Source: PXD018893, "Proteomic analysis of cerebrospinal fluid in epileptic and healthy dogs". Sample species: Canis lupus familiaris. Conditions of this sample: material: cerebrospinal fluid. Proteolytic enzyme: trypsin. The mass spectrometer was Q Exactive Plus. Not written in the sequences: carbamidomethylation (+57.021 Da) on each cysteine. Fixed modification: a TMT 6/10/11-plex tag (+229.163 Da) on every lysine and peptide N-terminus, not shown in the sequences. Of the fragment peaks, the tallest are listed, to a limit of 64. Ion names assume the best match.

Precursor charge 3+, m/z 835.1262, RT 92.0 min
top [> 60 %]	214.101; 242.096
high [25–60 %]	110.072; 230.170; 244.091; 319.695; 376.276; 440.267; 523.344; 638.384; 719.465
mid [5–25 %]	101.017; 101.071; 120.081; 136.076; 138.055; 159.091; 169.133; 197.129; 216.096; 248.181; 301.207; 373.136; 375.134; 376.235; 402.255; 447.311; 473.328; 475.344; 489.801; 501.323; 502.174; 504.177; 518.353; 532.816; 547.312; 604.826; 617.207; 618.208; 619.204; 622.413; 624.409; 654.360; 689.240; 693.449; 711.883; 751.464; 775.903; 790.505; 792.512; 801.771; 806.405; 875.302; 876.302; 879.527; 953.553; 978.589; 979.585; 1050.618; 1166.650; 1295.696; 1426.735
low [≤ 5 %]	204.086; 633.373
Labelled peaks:
376.276,y1+
523.344,y2+
622.413,y3+
719.465,y4+
790.505,y5+
301.207,b1+
402.255,b2+
501.323,b3+
638.384,b4+
319.695,b4++
751.464,b5+
376.235,b5++
879.527,b6+
440.267,b6++
978.589,b7+
489.801,b7++
547.312,b8++
604.826,b9++
654.360,b10++
775.903,b12++
473.328,a3+
169.133,internal-PV-CO
197.129,internal-PV
216.096,internal-NE-CO
244.091,internal-NE
101.071,imm(Q)
110.072,imm(H)
120.081,imm(F)
136.076,imm(Y)
230.170,whole tag
979.585,b7+ 13C
First choice: ATVHIQVN[Deamidated]DVNEYAPVFK
Match confidence: 98%
PTMs: deamidation on N8; Calculated monoisotopic mass: 2502.3524 Da; Mass error: +1.7 ppm; Bond coverage: 16 of 17; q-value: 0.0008; Observed mass: 2502.357 Da; Order taken from the database: N11-E12